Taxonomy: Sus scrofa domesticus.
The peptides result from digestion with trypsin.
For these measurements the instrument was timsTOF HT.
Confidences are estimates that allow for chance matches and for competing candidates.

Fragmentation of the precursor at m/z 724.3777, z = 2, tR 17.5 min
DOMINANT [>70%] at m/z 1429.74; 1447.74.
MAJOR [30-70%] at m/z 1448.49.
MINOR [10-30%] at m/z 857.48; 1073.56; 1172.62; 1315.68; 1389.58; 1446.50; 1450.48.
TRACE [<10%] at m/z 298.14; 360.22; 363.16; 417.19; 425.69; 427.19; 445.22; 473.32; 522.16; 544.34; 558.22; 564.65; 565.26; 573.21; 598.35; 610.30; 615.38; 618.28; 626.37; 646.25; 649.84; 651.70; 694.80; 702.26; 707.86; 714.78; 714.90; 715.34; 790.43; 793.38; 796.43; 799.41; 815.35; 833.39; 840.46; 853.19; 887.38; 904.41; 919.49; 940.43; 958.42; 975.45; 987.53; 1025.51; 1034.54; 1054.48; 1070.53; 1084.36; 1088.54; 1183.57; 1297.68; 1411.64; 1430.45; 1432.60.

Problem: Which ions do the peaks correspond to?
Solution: 360.22 is y3 +KVN; 473.32 is y4 +L; 544.34 is y5 +A; 615.38 is y6 +A; 857.48 is y8 +NQ; 1073.56 is y10 +SE; 1172.62 is y11 +V; 833.39 is b7; 904.41 is b8 +A; 975.45 is b9 +A; 1088.54 is b10 +L; 1315.68 is b12 +KV; 598.35 is y6-NH3; 840.46 is y8-NH3; 887.38 is b8-NH3; 958.42 is b9-NH3; 1070.53 is b10-H2O; 1297.68 is b12-H2O; 649.84 is b12-NH3^2; 1447.74 is prec

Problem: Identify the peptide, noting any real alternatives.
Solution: QFVSENQAALKVN (confidence 0.99)

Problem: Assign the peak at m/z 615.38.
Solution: What appears at m/z 615.38 is y6, namely the last 6 residues (AALKVN), charge 1+.

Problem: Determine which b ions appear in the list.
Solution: b7, b8, b9, b10 and b12.

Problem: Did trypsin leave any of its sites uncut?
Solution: 1, C-terminal to K11.

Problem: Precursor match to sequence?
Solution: The error is -4.0 ppm relative to the theoretical m/z of 724.3806.